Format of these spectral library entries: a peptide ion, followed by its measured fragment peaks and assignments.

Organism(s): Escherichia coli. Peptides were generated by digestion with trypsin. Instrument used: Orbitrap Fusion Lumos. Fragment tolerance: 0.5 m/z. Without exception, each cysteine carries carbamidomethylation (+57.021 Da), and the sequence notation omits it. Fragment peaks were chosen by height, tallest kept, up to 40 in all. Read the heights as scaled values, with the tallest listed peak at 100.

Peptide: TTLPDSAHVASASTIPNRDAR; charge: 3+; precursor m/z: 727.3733
[157.0]=11.9
[175.2]=49.1 y1
[185.1]=61.5 b2-H2O
[203.2]=31.4 b2
[209.1]=22.9
[213.1]=16.4
[226.1]=13.5
[228.2]=9.5 y2-H2O
[235.0]=9.1
[237.2]=12.4
[246.2]=100.0 y2
[247.1]=12.1
[296.1]=16.7
[298.2]=10.0 b3-H2O
[300.1]=16.2
[411.1]=17.6
[466.1]=9.0
[472.0]=9.6 y8(2+)
[480.2]=32.4
[499.2]=8.9 y14(3+) or y4-H2O
[508.2]=26.9
[551.5]=8.9
[607.2]=15.6
[622.3]=14.4
[622.8]=12.3
[629.8]=25.4 y12(2+)
[630.3]=14.8
[679.8]=16.4 y13(2+)
[709.5]=9.7
[711.3]=20.5 y6-NH3
[739.2]=9.6
[747.9]=15.0 y14(2+)
[826.9]=21.1 y16(2+)
[827.4]=11.9
[884.8]=9.6 y17(2+)
[924.9]=9.7
[932.9]=17.5 y18(2+)
[933.5]=43.6
[1013.5]=13.8
[1241.6]=35.2
Match probability: 99%

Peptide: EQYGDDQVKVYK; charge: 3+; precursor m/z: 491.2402
[129.1]=88.6 y1-H2O
[130.1]=25.8
[136.1]=100.0 Imm-Y
[137.1]=8.8
[143.1]=9.2
[147.1]=38.3 y1
[157.2]=9.7
[173.1]=10.2
[175.1]=21.9
[185.1]=9.8
[195.1]=10.7
[204.2]=17.9
[212.1]=9.9
[223.1]=8.3
[228.1]=15.4
[235.1]=17.5
[240.1]=25.9 b2-H2O
[244.1]=10.2
[247.1]=16.0
[258.1]=10.9 b2
[262.2]=8.7
[263.1]=15.0
[275.2]=24.3
[295.2]=8.9
[310.2]=22.7 y2
[358.1]=10.6
[359.1]=10.0
[360.2]=9.5
[374.2]=10.3
[409.2]=16.6 y3
[440.3]=9.0 y7(2+)
[473.2]=12.1
[480.2]=11.4
[482.3]=8.5
[487.3]=10.1
[537.3]=14.2 y4
[587.3]=13.3
[636.3]=8.8 y5
[700.4]=17.7
[701.4]=9.7
Match probability: 98%

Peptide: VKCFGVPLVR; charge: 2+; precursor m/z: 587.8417
[110.1]=12.2
[120.1]=10.7 Imm-F
[129.1]=100.0
[130.1]=14.1
[136.1]=10.3
[147.1]=13.0
[173.2]=8.3
[175.1]=31.5 y1
[183.1]=12.4
[185.2]=18.1
[187.1]=16.4
[197.2]=10.6
[201.1]=15.1
[211.2]=12.5 b2-NH3
[215.1]=8.2
[226.1]=9.7
[228.2]=19.4 b2
[260.2]=9.1
[272.1]=12.5
[280.1]=8.7
[288.2]=8.9
[325.1]=15.2
[328.2]=9.9
[342.2]=17.2
[343.2]=11.5
[360.2]=13.9 a3
[365.1]=12.3
[413.2]=9.9
[467.3]=13.2 y4-NH3
[468.2]=8.1
[484.3]=22.7 y4
[569.3]=10.2
[570.4]=19.8
[571.3]=9.5
[640.4]=18.5 y6
[641.4]=8.3 y6 13C
[787.5]=25.5 y7
[788.5]=9.9
[947.4]=49.9 y8
[948.4]=24.2 y8 13C
Match probability: 99%

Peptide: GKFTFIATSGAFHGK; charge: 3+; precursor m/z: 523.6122
[136.1]=56.3
[147.0]=46.4 y1
[159.1]=44.8
[167.1]=32.4 b3(2+)
[169.1]=22.3 b2-NH3
[175.1]=28.6
[185.1]=27.1
[186.1]=43.9 b2
[195.0]=44.0
[201.1]=35.3
[204.1]=24.0 y2
[221.2]=29.5
[226.1]=36.9
[227.2]=28.5
[229.2]=21.7
[231.1]=34.4
[244.3]=100.0
[249.1]=29.8
[258.1]=20.1
[259.1]=23.3
[266.1]=23.2
[285.2]=25.8
[294.1]=25.2
[315.2]=29.5 b3-H2O
[328.2]=24.7
[341.2]=78.0 y3
[344.1]=29.6
[378.2]=20.8
[413.1]=20.2 y12(3+)
[453.3]=20.2
[488.2]=25.2 y4
[489.2]=21.3
[555.2]=30.1
[581.3]=20.3 b5
[601.2]=31.0
[616.3]=21.0 y6
[617.3]=29.3
[703.3]=36.7 y7
[804.5]=20.6 y8
[1021.6]=20.1
Match probability: 99%